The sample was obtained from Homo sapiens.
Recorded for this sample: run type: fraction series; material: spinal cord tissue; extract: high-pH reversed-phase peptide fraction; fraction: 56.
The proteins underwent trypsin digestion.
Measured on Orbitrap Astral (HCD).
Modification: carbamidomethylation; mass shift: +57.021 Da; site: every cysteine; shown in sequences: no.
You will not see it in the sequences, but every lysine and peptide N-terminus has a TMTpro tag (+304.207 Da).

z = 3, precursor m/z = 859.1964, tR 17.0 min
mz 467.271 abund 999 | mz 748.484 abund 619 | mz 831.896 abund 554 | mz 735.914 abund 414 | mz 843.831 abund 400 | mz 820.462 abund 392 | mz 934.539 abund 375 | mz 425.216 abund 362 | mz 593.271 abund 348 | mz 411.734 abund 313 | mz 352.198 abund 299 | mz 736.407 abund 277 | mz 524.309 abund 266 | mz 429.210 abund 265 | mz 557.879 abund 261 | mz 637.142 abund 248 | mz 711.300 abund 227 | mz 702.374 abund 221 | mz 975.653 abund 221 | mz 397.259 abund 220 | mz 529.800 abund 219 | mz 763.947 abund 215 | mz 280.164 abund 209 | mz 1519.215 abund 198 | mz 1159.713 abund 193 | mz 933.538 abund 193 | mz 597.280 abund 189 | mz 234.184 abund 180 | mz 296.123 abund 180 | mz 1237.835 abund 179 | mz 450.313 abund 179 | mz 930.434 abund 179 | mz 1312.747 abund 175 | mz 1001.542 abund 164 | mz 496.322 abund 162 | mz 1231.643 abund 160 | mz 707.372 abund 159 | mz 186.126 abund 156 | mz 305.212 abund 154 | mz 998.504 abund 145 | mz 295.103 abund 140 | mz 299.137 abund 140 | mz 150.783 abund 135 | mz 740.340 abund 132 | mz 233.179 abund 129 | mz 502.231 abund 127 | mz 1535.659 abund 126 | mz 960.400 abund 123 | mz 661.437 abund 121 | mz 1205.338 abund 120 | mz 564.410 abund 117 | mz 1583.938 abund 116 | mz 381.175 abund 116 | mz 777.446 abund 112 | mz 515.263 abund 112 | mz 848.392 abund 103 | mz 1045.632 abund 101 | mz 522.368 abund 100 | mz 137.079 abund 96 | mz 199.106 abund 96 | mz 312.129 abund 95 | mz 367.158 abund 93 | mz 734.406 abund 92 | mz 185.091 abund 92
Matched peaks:
mz,ion
564.410,y2 +LK
748.484,y4 +PS
707.372,b3 +ELC
820.462,b4 +L
933.538,b5 +L
1159.713,b7 +LL
1583.938,b11-H2O
Putative peptide: ELCLLLLNQSLLLPSLK
Confidence in the match: good, 90%
Modified residues: only the fixed ones; Formula: C106[13C]14H209N23[15N]4O31S; Error: -0.2 ppm; Matched intensity: 13%; Cleavages seen: 6 of 16; Measured neutral mass: 2574.567 Da; Order not shown by the fragments: E1-C3, N8-L13, P14-S15, L16-K17